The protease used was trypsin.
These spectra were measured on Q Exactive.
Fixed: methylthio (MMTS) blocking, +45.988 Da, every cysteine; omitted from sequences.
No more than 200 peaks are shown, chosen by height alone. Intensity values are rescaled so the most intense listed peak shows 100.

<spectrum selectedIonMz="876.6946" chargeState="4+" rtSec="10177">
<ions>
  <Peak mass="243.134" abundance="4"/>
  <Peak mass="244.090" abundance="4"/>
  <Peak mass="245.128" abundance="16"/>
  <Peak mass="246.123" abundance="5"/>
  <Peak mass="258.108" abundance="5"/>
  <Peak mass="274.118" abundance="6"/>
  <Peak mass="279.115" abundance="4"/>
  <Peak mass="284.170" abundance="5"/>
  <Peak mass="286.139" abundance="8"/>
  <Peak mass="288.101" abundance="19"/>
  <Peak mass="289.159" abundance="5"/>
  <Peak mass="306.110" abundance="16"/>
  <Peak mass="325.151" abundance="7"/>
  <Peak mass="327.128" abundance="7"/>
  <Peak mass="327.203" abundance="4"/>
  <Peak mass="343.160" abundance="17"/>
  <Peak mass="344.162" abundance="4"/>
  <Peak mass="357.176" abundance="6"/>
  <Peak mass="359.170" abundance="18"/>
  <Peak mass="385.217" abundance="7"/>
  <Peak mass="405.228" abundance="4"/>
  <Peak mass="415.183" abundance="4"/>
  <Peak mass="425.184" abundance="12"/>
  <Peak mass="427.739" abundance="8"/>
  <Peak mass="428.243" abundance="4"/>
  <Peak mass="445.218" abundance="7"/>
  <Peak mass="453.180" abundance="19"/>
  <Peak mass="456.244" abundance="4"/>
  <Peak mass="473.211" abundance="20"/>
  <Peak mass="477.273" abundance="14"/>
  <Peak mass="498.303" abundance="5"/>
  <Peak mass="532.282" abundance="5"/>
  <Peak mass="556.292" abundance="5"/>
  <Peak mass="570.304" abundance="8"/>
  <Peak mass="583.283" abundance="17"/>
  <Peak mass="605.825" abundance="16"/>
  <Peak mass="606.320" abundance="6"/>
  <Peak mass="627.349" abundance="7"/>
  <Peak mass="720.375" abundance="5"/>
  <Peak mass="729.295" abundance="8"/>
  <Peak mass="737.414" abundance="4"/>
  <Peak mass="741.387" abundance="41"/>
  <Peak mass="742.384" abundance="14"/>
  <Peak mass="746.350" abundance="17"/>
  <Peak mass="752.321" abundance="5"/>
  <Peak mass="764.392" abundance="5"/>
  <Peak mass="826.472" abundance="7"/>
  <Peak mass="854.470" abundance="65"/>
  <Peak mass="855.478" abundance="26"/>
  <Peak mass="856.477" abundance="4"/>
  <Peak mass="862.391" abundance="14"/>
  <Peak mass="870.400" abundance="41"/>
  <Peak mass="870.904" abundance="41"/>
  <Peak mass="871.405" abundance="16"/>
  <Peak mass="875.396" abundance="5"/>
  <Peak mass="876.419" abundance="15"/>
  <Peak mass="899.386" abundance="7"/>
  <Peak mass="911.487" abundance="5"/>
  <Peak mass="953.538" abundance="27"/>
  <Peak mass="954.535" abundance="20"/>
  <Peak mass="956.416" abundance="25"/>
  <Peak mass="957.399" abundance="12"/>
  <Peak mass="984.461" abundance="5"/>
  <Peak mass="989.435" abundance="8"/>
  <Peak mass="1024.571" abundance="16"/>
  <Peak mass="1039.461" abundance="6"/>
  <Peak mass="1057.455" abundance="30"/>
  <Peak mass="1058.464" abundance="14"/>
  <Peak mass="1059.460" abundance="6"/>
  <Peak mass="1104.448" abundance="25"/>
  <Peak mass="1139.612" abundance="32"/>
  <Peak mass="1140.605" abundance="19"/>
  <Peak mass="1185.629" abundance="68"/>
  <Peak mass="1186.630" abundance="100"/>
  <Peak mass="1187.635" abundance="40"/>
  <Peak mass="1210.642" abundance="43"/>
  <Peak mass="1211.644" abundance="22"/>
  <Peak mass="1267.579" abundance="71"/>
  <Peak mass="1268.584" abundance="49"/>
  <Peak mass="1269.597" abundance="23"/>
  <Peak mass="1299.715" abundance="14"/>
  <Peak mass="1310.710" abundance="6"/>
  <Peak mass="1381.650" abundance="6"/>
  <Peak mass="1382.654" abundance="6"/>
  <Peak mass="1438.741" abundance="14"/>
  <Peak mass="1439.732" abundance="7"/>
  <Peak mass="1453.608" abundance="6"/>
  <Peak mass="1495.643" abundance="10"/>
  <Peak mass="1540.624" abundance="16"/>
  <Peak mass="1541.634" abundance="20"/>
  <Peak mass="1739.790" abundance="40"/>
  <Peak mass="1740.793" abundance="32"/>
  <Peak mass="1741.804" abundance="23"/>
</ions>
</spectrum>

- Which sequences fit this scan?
  1. IRDIENLVADAVEVNIPFNNPITGFCAFTHK	0.99

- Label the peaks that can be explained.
  243.134 (int IE); 244.090 (int EN); 245.128 (int PF); 258.108 (int ADA); 284.170 (y2); 286.139 (int VAD); 325.151 (int EVN-H2O); 327.203 (int NLV); 343.160 (int EVN); 344.162 (int EVN iso1); 357.176 (int IEN); 359.170 (int PFN); 385.217 (b3); 415.183 (int DAVE); 427.739 (b7++); 428.243 (b7++ iso1); 456.244 (int ENLV); 473.211 (int PFNN); 477.273 (b8++); 498.303 (b4); 532.282 (y4); 570.304 (b10++); 605.825 (b11++); 627.349 (b5); 741.387 (b6); 742.384 (b6 iso1); 752.321 (y6); 826.472 (a7); 854.470 (b7); 855.478 (b7 iso1); 856.477 (b7 iso2); 870.400 (y15++); 870.904 (y15++ iso1); 871.405 (y15++ iso2); 899.386 (y7); 953.538 (b8); 954.535 (b8 iso1); 956.416 (y8); 1024.571 (b9); 1039.461 (y9-H2O); 1057.455 (y9); 1058.464 (y9 iso1); 1059.460 (y9 iso2); 1139.612 (b10); 1210.642 (b11); 1211.644 (b11 iso1); 1267.579 (y11); 1268.584 (y11 iso1); 1269.597 (y11 iso2); 1381.650 (y12); 1382.654 (y12 iso1); 1438.741 (b13); 1439.732 (b13 iso1); 1739.790 (y15); 1740.793 (y15 iso1); 1741.804 (y15 iso2)

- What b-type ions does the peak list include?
  b3, b4, b5, b6, b7, b8, b9, b10, b11 and b13.

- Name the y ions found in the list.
  y2, y4, y6, y7, y8, y9, y11, y12 and y15.

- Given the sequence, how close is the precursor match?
  With a calculated m/z of 876.6917, the error comes to +3.3 ppm.

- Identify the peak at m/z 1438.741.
  m/z 1438.741 = b13; the first 13 residues (IRDIENLVADAVE), charge 1+.